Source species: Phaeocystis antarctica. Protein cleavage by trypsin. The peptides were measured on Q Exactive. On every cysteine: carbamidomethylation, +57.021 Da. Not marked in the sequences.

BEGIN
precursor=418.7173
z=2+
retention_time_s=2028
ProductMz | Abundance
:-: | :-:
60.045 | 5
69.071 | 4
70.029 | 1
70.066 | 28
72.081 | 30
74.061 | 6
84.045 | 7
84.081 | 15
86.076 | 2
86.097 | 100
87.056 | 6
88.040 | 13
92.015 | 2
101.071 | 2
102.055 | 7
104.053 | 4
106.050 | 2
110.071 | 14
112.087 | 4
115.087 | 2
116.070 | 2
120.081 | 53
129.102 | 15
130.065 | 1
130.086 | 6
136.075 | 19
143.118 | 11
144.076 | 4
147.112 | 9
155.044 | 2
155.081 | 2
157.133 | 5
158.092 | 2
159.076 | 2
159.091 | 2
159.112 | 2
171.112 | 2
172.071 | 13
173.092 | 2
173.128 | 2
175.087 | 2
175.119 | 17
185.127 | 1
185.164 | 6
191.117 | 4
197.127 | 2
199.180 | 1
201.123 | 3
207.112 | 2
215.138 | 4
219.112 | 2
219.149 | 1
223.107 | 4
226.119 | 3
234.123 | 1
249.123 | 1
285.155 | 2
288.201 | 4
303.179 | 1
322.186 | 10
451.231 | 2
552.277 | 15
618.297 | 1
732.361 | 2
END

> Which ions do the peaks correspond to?
y1 = 175.119, y2 = 322.186, y3 = 451.231, y4 = 552.277, b2 = 172.071, b3 = 285.155, y1-NH3 = 158.092, b2-NH3 = 155.044, a1 = 87.056, a2 = 144.076, internal GI-CO = 143.118, internal GI = 171.112, internal IT-H2O = 197.127, internal IT = 215.138, imm T = 74.061, imm E-H2O = 84.045, imm L/I = 86.097, imm E = 102.055, imm R-NH3 = 112.087, imm F = 120.081

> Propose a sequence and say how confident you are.
NGITEFR
Confidence: probable

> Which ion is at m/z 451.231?
What appears at m/z 451.231 is y3, namely the last 3 residues (EFR), charge 1+.

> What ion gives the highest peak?
Peak m/z 86.097 -> imm L/I: the immonium ion of leucine or isoleucine.

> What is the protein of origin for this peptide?
C2 domain-containing protein (PANT1444_LOCUS6956, A0A7S0HGU0), residues 210 to 216.

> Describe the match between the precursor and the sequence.
The m/z should be 418.7167 in theory, so the error is +1.5 ppm.